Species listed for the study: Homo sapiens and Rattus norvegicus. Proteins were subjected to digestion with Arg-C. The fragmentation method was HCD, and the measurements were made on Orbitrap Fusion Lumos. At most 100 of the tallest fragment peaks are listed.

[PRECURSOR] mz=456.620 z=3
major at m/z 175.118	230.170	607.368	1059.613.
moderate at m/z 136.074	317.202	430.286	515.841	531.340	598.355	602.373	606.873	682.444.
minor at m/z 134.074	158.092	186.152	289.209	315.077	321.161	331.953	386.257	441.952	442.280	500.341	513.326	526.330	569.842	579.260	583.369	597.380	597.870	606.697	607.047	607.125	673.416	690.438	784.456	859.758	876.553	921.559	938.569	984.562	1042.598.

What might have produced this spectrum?
(tmt)-SITAAK(tmt)YR
Estimated confidence: 99%

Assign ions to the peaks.
175.118 → y1
938.569 → y6
526.330 → y7²⁺
317.202 → b1
430.286 → b2
531.340 → b3
602.373 → b4
673.416 → b5
515.841 → b6²⁺
597.380 → b7²⁺
158.092 → y1-NH3
321.161 → y2-NH3
921.559 → y6-NH3
513.326 → b3-H2O
289.209 → a1
500.341 → int AAK(tmt)
136.074 → imm Y
230.170 → intact tag